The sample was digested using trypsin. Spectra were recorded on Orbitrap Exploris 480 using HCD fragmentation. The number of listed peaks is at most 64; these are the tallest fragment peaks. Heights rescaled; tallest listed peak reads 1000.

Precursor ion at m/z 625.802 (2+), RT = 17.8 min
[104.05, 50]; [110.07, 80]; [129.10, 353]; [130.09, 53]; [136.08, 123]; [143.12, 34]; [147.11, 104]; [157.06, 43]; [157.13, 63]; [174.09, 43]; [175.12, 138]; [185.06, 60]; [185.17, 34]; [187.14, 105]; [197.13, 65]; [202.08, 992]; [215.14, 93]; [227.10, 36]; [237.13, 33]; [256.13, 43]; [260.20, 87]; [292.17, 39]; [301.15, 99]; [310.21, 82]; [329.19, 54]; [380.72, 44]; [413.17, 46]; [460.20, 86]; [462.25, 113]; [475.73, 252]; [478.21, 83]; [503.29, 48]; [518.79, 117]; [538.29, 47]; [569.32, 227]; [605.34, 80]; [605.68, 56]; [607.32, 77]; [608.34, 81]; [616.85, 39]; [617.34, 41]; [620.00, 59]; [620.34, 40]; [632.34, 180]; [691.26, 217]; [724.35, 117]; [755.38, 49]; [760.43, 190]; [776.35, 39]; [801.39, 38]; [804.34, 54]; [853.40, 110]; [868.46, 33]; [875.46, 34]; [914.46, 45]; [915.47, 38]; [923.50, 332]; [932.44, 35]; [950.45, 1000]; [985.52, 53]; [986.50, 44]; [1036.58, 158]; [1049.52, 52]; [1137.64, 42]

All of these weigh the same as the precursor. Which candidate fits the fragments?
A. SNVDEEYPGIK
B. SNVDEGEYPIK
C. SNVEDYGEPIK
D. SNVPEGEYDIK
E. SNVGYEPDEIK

D. Totals of matched b and y ions: 7 for A, 7 for B, 7 for C, 10 for D and 7 for E.

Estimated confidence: very high
Matched peaks: y1 (147.11), y2 (260.20), y4 (538.29), y6 (724.35), y7 (853.40), y8 (950.45), y8^2 (475.73), y9 (1049.52), b2 (202.08), b3 (301.15), y1-H2O (129.10), y1-NH3 (130.09), y8-H2O (932.44), b2-NH3 (185.06), a2 (174.09), internal-VP (197.13), internal-PE (227.10), internal-PEGE (413.17), internal-PEGEYD (691.26), immonium Y (136.08)
Another precursor seems to contribute: ITIYKENITR (2+), giving y1 (175.12), b2 (215.14), y4 (503.29), y5 (632.34), y6 (760.43), y7 (923.50), y8 (1036.58)